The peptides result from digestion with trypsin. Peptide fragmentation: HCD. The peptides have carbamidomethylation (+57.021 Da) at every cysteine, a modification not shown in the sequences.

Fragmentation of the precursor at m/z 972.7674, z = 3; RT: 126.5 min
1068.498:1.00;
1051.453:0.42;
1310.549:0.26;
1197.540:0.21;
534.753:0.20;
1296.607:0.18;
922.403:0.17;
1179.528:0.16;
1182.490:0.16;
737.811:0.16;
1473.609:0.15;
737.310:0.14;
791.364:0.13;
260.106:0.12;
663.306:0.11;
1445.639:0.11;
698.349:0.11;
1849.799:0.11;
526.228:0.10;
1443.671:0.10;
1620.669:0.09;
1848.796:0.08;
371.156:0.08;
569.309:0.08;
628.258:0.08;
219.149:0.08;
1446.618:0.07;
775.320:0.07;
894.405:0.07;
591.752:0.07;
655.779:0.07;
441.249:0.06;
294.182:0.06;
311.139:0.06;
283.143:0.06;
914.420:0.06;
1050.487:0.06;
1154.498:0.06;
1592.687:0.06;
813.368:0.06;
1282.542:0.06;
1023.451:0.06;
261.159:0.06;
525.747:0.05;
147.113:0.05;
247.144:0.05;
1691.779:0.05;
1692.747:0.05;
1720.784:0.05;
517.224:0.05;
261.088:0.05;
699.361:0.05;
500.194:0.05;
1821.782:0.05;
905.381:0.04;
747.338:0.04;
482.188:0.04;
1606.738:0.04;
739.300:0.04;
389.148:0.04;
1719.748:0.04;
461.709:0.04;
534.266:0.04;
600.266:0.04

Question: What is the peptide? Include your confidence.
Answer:
1. TREFEQMEMQYFVEPGTDEQFFK (99%)

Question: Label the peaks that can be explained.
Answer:
* 147.11 = y1
* 219.15 = internal FV-CO
* 247.14 = internal FV
* 260.11 = internal QM
* 261.09 = internal ME
* 283.14 = internal YF-CO
* 294.18 = y2
* 311.14 = internal YF
* 371.16 = internal PGTD
* 389.15 = internal EQM
* 441.25 = y3
* 461.71 = b7²⁺
* 517.22 = b8-H2O²⁺
* 525.75 = y9-H2O²⁺
* 526.23 = b8²⁺
* 534.27 = b4
* 534.75 = y9²⁺
* 569.31 = y4
* 591.75 = b9²⁺
* 628.26 = internal PGTDEQ
* 655.78 = b10²⁺
* 663.31 = b5
* 698.35 = y5
* 737.31 = b11²⁺
* 737.81 = b11²⁺ iso1
* 791.36 = b6
* 813.37 = y6
* 905.38 = b7-NH3
* 914.42 = y7
* 922.40 = b7
* 1023.45 = a8
* 1050.49 = y9-H2O
* 1051.45 = b8
* 1068.50 = y9
* 1154.50 = a9
* 1179.53 = y10-H2O
* 1182.49 = b9
* 1197.54 = y10
* 1296.61 = y11
* 1310.55 = b10
* 1443.67 = y12
* 1473.61 = b11
* 1592.69 = a12
* 1606.74 = y13
* 1620.67 = b12
* 1719.75 = b13
* 1848.80 = b14
* 1849.80 = b14 iso1

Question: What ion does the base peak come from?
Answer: What appears at m/z 1068.498 is y9, namely the last 9 residues (PGTDEQFFK), charge 1+.

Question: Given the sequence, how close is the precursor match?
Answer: Compared with the calculated m/z (972.7667), the error amounts to +0.7 ppm.